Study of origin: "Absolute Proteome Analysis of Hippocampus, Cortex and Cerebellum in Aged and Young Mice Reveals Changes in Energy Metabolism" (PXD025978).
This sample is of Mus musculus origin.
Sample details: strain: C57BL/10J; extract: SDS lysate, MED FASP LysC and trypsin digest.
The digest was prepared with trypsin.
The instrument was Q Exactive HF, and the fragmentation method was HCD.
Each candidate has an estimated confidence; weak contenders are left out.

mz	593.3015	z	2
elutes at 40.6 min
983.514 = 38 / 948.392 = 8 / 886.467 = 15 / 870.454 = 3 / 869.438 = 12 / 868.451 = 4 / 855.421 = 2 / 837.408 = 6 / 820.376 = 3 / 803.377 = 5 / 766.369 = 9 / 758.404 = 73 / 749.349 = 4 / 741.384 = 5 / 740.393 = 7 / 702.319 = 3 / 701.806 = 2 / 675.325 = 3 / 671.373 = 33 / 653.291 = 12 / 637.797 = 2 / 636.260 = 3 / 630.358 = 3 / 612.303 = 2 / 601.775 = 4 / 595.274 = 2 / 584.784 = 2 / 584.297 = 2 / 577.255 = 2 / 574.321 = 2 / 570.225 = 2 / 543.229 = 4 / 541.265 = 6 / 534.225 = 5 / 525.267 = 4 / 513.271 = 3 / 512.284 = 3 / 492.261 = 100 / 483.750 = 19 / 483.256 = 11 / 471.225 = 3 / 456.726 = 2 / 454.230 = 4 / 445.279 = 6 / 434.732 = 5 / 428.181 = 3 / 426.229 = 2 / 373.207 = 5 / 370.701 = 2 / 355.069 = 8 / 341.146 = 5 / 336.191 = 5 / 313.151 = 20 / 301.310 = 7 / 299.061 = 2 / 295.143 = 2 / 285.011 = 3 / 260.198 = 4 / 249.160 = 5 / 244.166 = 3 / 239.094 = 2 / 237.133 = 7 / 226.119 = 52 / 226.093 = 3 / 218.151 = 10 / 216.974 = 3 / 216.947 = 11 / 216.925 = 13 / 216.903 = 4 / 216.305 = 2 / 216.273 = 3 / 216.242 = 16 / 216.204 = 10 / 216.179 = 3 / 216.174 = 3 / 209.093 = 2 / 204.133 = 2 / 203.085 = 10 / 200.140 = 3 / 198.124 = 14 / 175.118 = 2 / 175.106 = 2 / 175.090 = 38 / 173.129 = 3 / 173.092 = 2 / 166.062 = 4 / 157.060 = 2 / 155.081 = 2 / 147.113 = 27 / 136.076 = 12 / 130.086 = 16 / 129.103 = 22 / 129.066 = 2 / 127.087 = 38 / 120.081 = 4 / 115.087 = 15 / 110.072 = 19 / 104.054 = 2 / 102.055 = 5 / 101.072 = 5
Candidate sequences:
1) AMPQSPENIAK	99%
Error: +2.1 ppm
Share of listed intensity explained: 65%
Organism: Mus musculus
Fragment annotation:
ion	m/z
immonium Q	101.072
immonium E	102.055
immonium M	104.054
y1-H2O	129.103
y1-NH3	130.086
y1	147.113
a2	175.090
internal PQ-CO	198.124
y2-H2O	200.140
b2	203.085
y2	218.151
internal PQ	226.119
internal PQS	313.151
y6^2	336.191
internal PEN	341.146
y7-H2O^2	370.701
internal SPEN	428.181
y8-H2O^2	434.732
y4	445.279
internal PENI	454.230
y9-H2O^2	483.256
y9-NH3^2	483.750
y9^2	492.261
internal PENIA	525.267
y5	574.321
precursor-H2O^2	584.297
precursor-NH3^2	584.784
internal PQSPEN	653.291
y6	671.373
y7-H2O	740.393
y7-NH3	741.384
y7	758.404
y8-H2O	868.451
y8-NH3	869.438
y8	886.467
y9	983.514